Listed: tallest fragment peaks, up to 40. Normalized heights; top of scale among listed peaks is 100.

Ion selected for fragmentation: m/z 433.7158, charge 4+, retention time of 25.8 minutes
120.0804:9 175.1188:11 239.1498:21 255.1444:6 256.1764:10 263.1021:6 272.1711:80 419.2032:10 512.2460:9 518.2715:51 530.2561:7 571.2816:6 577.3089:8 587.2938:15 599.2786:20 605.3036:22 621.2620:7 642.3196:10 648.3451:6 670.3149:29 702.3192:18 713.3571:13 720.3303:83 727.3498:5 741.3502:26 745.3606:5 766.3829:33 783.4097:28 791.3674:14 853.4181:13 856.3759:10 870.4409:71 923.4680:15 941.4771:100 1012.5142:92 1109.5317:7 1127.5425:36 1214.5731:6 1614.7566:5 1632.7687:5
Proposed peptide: VRFDSDAASPREEPR [high, 99%]
Calculated mass: 1730.8336 Da
Intensity explained: 87%
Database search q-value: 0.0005
Measured neutral mass: 1730.834 Da
Order not fixed by the main ion series: F3-D4, P10-R11
Peak labels:
b2-NH3++: 120.0804
y1+: 175.1188
b2-NH3+: 239.1498
y2-NH3+: 255.1444
b2+: 256.1764
internal FD: 263.1021
y2+: 272.1711
internal RFD: 419.2032
y4-H2O+: 512.2460
b4+: 518.2715
y4+: 530.2561
a5+: 577.3089
b5-H2O+: 587.2938
y11-NH3++: 599.2786
b5+: 605.3036
b6-H2O+: 702.3192
b6+: 720.3303
y6-NH3+: 766.3829
y6+: 783.4097
b7+: 791.3674
y7-NH3+: 853.4181
y7+: 870.4409
y8-H2O+: 923.4680
y8+: 941.4771
y9+: 1012.5142
y10-H2O+: 1109.5317
y10+: 1127.5425
y11+: 1214.5731
y14-H2O+: 1614.7566
y14+: 1632.7687

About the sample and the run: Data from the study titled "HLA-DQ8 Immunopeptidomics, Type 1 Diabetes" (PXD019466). Sample from Homo sapiens. Sample details: material: B lymphoblastoid cells (EBV-transformed), HLA-DQ8 immunopurified peptides; extract: anti-HLA-DQ immunoaffinity, acid elution. Peptides analyzed as is, no protease digest. The measurements were made on Orbitrap Fusion.